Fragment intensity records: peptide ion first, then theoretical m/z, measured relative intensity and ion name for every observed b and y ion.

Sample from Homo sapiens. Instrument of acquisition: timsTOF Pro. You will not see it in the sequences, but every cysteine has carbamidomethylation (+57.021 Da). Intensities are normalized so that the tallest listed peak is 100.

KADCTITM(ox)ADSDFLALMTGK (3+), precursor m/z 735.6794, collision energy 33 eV
BEGIN PEAKS
  1472.603,36% <b13>
  1197.582,18% <y11>
  1082.555,20% <y10>
  1008.449,39% <b9>
  995.523,19% <y9>
  937.412,39% <b8>
  880.496,27% <y8>
  790.376,27% <b7>
  758.855,32% <y14++>
  736.805,47% <b13++>
  733.428,62% <y7>
  708.331,30% <y13++>
  689.329,46% <b6>
  663.271,41% <b12++>
  620.344,92% <y6>
  605.758,24% <b11++>
  576.245,49% <b5>
  562.242,50% <b10++>
  549.307,69% <y5>
  504.728,59% <b9++>
  440.752,56% <y8++>
  436.222,24% <y4>
  395.692,80% <b7++>
  345.168,100% <b6++>
  315.166,49% <b3>
  305.182,47% <y3>
  204.134,67% <y2>
END PEAKS

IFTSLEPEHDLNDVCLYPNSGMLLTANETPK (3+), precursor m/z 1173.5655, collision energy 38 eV
BEGIN PEAKS
  1472.741,57% <y14>
  1375.689,32% <y13>
  1261.646,45% <y12>
  1201.552,48% <b21++>
  1175.574,69% <y21++>
  1174.614,6% <y11>
  1169.547,56% <b10>
  1129.525,25% <b19++>
  1117.592,52% <y10>
  1023.977,66% <b17++>
  986.552,61% <y9>
  954.963,51% <y17++>
  942.446,100% <b16++>
  885.904,40% <b15++>
  873.468,46% <y8>
  818.406,41% <y15++>
  805.888,53% <b14++>
  760.384,32% <y7>
  756.354,43% <b13++>
  736.874,75% <y14++>
  691.366,61% <b6>
  659.336,88% <y6>
  588.299,39% <y5>
  474.256,66% <y4>
  345.213,56% <y3>
END PEAKS

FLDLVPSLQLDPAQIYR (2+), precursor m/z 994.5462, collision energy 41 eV
BEGIN PEAKS
  1400.753,4% <y12>
  1303.700,1% <y11>
  1241.678,11% <b11>
  1216.668,20% <y10>
  1103.584,11% <y9>
  1013.567,6% <b9>
  975.526,8% <y8>
  885.508,17% <b8>
  862.442,11% <y7>
  772.424,17% <b7>
  747.415,16% <y6>
  685.392,9% <b6>
  650.362,9% <y5>
  588.339,100% <b5>
  579.325,9% <y4>
  489.271,50% <b4>
  451.266,16% <y3>
  376.187,18% <b3>
  338.182,20% <y2>
  261.160,17% <b2>
END PEAKS

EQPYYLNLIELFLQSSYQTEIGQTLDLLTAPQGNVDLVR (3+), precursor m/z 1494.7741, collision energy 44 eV
BEGIN PEAKS
  1523.778,30% <b12>
  1510.822,10% <y14>
  1423.730,12% <y26++>
  1395.795,5% <y13>
  1376.710,27% <b11>
  1359.701,38% <y25++>
  1282.711,45% <y12>
  1272.669,43% <y23++>
  1263.626,72% <b10>
  1169.627,28% <y11>
  1134.583,41% <b9>
  1076.584,38% <y20++>
  1068.580,46% <y10>
  1021.499,22% <b8>
  1012.063,41% <y19++>
  997.543,100% <y9>
  955.521,21% <y18++>
  927.010,33% <y17++>
  900.490,31% <y8>
  794.372,36% <b6>
  772.431,33% <y7>
  715.410,52% <y6>
  681.288,61% <b5>
  601.367,77% <y5>
  585.317,47% <y11++>
  518.225,25% <b4>
  502.298,52% <y4>
  499.275,42% <y9++>
  387.271,47% <y3>
  274.187,51% <y2>
END PEAKS

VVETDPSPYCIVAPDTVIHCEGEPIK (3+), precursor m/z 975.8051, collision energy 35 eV
BEGIN PEAKS
  1364.136,22% <y24++>
  1299.614,44% <y23++>
  1285.083,42% <b23++>
  1249.091,25% <y22++>
  1192.051,57% <b21++>
  1191.577,71% <y21++>
  1181.598,23% <y10>
  1099.535,49% <y19++>
  1082.530,23% <y9>
  988.462,54% <b9>
  969.477,56% <y17++>
  969.446,44% <y8>
  889.461,52% <y16++>
  832.919,35% <y15++>
  832.387,18% <y7>
  783.385,47% <y14++>
  747.867,41% <y13++>
  728.346,26% <b7>
  672.356,54% <y6>
  641.314,35% <b6>
  591.303,50% <y10++>
  544.261,100% <b5>
  429.234,47% <b4>
  357.250,49% <y3>
  328.187,46% <b3>
END PEAKS